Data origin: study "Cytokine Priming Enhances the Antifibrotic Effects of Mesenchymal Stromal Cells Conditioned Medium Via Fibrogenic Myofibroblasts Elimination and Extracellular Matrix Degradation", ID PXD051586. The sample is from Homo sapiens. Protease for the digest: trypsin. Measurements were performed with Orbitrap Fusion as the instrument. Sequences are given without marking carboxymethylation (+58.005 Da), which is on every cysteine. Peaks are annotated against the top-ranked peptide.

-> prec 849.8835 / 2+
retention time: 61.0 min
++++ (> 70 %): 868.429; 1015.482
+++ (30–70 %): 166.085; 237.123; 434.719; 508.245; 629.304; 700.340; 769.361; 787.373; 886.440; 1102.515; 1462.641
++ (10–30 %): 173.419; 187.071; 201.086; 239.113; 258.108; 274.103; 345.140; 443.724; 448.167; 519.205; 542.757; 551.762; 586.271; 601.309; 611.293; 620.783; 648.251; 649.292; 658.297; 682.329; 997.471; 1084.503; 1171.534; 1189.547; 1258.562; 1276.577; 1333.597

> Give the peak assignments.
[(166.09, "y1 +F"), (237.12, "y2 +A"), (239.11, "b2 +HT"), (629.30, "b6"), (700.34, "b7 +A"), (787.37, "b8 +S"), (886.44, "b9 +V"), (443.72, "b9++"), (1015.48, "b10 +E"), (508.25, "b10++"), (1102.52, "b11 +S"), (551.76, "b11++"), (1189.55, "b12 +S"), (1276.58, "b13 +S"), (1333.60, "b14 +G"), (1462.64, "b15 +E"), (611.29, "b6-H2O"), (682.33, "b7-H2O"), (769.36, "b8-H2O"), (868.43, "b9-H2O"), (434.72, "b9-H2O++"), (997.47, "b10-H2O"), (1084.50, "b11-H2O"), (542.76, "b11-H2O++"), (1171.53, "b12-H2O"), (586.27, "b12-H2O++"), (1258.56, "b13-H2O"), (658.30, "b14-H2O++"), (601.31, "a6"), (187.07, "internal-GE"), (201.09, "internal-EA"), (258.11, "internal-GEA"), (274.10, "internal-SGE"), (345.14, "internal-SGEA")]

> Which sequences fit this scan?
HTFSGVASVESSSGEAF (near certain, 99%)

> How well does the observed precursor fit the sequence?
Calc. m/z 849.8839, error -0.5 ppm.

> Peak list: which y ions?
y1 and y2.